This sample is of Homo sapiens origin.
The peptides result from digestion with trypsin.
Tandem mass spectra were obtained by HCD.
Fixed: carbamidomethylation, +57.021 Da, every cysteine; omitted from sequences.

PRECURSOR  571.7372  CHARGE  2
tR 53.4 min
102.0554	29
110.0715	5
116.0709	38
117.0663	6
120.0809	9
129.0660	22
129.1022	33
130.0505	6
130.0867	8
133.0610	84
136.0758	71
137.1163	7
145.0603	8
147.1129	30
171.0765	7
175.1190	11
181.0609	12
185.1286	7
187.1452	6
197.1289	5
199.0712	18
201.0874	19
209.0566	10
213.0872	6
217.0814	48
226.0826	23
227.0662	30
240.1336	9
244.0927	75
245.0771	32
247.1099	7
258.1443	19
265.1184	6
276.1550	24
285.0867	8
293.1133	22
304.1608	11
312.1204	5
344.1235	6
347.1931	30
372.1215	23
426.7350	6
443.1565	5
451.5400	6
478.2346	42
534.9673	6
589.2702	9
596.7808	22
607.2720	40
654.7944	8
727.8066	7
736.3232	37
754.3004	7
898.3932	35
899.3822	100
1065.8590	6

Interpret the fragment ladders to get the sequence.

Precursor m/z = 571.7372, charge = 2+, neutral mass = 1141.460 Da.

y series from the C-terminal end, starting value H2O + H+ (19.018):
y1 147.1129: +128.0951 = K
y2 276.1550: +129.0421 = E
y3 347.1931: +71.0381 = A
y4 478.2346: +131.0415 = M
y5 607.2720: +129.0374 = a mass that would fit E
y6 736.3232: +129.0512 = E
y7 899.3822: +163.0590 = Y
From the final y ion to the whole peptide (MH+): 243.08 = a gap that may be D + Q, or E + N, or G + W (this step gives no order)

These singly charged ions give only part of the sequence: {243.08}YE{129.0374}MAEK.

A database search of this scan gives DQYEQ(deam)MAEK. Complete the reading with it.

- DQ: calculated 243.086, observed 243.08
- Q(deam): calculated 129.043, observed 129.0374
Its calculated mass is 1141.460 Da, and the precursor gives 1141.460.

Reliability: 99%
Identified fragments:
y1: 147.1129
y2: 276.1550
y3: 347.1931
y4: 478.2346
y5: 607.2720
y6: 736.3232
y7: 899.3822
b2: 244.0927
y1-18: 129.1022
y1-17: 130.0867
y2-18: 258.1443
y5-18: 589.2702
b2-18: 226.0826
b2-17: 227.0662
int AE: 201.0874
int YE-28: 265.1184
int YE: 293.1133
immonium E: 102.0554
immonium Y: 136.0758